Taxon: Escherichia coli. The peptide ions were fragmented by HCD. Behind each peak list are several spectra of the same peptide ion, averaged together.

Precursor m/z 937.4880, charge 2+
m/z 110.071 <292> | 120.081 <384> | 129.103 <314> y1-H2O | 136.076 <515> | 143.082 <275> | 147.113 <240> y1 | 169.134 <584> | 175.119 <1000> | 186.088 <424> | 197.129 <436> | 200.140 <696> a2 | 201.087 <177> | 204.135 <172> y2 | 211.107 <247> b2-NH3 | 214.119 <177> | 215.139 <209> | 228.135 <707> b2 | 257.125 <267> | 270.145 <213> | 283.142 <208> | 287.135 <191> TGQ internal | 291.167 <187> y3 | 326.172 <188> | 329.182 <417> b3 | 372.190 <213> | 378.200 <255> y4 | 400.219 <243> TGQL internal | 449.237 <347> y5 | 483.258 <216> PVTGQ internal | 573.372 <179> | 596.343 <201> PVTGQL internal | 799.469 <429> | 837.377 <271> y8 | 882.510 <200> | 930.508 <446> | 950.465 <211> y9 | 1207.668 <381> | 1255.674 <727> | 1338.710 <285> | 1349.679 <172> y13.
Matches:
#1 NLTPVTGQLLC[Carbamidomethyl]EVASSGK: 99%
Elemental formula: C79H136N22O28S; Share of listed intensity explained: 38%; Bond coverage: 10 of 17; From protein: Aldehyde dehydrogenase B (aldB, P37685); Location: 44-61